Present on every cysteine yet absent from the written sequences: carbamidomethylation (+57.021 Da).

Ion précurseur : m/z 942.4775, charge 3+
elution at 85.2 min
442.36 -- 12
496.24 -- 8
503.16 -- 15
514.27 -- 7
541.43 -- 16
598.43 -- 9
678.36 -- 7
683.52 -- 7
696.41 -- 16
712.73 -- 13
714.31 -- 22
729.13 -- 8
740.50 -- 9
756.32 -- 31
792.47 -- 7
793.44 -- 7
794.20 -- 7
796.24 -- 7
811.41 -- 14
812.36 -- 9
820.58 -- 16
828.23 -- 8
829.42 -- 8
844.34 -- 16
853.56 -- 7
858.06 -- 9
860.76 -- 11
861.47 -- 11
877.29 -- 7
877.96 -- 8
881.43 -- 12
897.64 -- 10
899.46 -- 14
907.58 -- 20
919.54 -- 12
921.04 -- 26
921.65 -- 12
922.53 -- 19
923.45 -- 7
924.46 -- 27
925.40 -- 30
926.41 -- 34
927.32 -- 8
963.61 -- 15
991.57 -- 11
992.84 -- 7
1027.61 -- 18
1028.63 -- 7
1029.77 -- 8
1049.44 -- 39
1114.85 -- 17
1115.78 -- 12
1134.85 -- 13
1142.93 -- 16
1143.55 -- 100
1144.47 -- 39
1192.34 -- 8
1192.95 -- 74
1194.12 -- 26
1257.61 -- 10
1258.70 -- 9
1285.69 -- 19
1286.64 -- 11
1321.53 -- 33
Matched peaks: y9 (1027.61) | y9^2 (514.27) | y14^2 (756.32) | y15^2 (820.58) | y18^2 (991.57) | y19^2 (1049.44) | y20^2 (1114.85) | y21^2 (1143.55) | y22^2 (1192.95) | y23^2 (1257.61) | y24^2 (1285.69) | y25^2 (1321.53) | y25^3 (881.43) | b5 (442.36) | b6 (541.43) | b7 (598.43) | b9 (844.34) | y9 iso1 (1028.63)
Peptide candidates:
  ALAGEVGMDLDNEPLGTDPNGRPVFLK	almost certain
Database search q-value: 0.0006
From protein: Aconitate hydratase (acnA, Q1DCK3)
Location: 575-601
Organism: Myxococcus xanthus
Specificity: one end was not made by the enzyme

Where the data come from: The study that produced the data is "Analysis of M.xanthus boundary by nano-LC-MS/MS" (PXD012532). Organism: Myxococcus xanthus DK 1622. Conditions of this sample: strain: DK1622; material: colony cells from interaction zone; medium: CTT agar (1.5%); pairing: wild type with wild type (non-boundary); genotype: wild type. Protease for the digest: trypsin. Note that the data were acquired on LTQ Orbitrap Velos with CID fragmentation. MS2 resolution: low (0.5 m/z tolerance).